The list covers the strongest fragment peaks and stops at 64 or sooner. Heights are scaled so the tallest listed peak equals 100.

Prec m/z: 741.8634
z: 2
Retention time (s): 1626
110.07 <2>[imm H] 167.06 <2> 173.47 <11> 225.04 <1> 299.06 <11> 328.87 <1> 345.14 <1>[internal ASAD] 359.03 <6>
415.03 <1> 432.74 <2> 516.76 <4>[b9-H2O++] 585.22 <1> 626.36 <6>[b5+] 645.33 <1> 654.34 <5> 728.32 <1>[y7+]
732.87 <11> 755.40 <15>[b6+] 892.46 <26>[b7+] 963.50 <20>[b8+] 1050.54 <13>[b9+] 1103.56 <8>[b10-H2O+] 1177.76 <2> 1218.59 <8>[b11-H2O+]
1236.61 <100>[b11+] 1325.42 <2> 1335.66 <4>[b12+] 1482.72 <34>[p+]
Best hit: IRNIEEHASADVE, 99%
Elemental formula: C61H99N19O24
Monoisotopic mass: 1481.7110 Da
Error: +0.8 ppm
Matched intensity: 81%
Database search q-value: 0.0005
Protein match: Ras-related protein Rab-8A (RAB8A, P61006)
Observed mass: 1481.712 Da
Residues whose order the peaks leave open: I1-E5, A10-D11

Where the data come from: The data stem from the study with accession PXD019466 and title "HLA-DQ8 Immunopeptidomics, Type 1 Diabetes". In terms of species, the sample is from Homo sapiens. Experimental condition: material: B lymphoblastoid cells (EBV-transformed), HLA-DQ8 immunopurified peptides; extract: anti-HLA-DQ immunoaffinity, acid elution. No enzymatic digestion preceded the measurement of these peptides. The measurements were made on Orbitrap Fusion.